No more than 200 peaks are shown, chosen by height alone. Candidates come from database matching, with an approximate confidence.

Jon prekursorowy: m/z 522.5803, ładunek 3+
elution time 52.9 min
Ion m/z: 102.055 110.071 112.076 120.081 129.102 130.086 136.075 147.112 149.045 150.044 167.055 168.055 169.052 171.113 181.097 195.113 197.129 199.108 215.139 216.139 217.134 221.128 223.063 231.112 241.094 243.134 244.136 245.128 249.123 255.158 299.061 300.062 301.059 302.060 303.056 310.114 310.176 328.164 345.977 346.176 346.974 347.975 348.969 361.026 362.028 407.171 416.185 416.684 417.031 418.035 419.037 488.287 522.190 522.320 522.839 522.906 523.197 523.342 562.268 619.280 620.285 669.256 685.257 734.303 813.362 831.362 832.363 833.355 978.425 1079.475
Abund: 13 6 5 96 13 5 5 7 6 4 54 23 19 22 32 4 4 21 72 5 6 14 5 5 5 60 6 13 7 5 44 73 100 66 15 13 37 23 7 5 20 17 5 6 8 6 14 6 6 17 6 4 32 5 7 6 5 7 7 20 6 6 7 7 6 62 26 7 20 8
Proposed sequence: LEFPTFPDGHDYK
How sure: high
Other candidates: nothing close
PTMs: none
Molecular formula: C74H100N16O22
Precursor mass error: -0.5 ppm
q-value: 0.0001
From protein: Ribonuclease mitogillin (mitF, P67875)
Residues: 121-133
Observed mass: 1564.719 Da
Specificity: one end was not made by the enzyme
Fragment ions: imm. E (102.06), imm. H (110.07), imm. F (120.08), y1-H2O (129.10), y1-NH3 (130.09), imm. Y (136.08), y1 (147.11), a2 (215.14), b2 (243.13), b2 M+1 (244.14), int DGH (310.11), y2 (310.18), int FPT-H2O (328.16), int FPT (346.18), y7++ (416.19), y7++ M+1 (416.68), int PDGHD (522.19), y4 (562.27), y5 (619.28), y5 M+1 (620.29), int PDGHDY (685.26), y6 (734.30), y7-H2O (813.36), y7 (831.36), y7 M+1 (832.36), y8 (978.43), y9 (1079.48)

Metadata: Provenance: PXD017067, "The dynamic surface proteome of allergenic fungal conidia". The proteins had been digested by trypsin. Measurements were performed with Q Exactive as the instrument.